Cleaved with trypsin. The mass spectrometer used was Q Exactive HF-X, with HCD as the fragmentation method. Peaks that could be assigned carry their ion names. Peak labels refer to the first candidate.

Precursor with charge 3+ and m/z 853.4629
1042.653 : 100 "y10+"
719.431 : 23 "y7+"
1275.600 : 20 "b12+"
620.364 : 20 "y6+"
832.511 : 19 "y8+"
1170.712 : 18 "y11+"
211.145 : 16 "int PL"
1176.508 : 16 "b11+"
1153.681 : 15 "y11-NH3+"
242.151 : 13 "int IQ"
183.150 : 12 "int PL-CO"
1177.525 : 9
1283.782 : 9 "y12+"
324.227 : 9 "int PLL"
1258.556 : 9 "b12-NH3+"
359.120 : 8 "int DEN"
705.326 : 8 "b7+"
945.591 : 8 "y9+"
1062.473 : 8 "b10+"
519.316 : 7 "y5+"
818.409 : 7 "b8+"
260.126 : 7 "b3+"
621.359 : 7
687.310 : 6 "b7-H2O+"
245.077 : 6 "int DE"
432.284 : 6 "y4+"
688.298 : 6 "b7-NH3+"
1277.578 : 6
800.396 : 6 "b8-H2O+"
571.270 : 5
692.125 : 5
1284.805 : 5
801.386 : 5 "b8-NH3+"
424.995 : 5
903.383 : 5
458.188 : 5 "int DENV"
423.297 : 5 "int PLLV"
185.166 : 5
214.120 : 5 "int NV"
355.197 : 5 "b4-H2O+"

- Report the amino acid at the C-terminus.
  It is lysine (K).

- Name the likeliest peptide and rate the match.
  TGTISNMIDENVIQPLLVTSTAIK
Chance of being right: 99%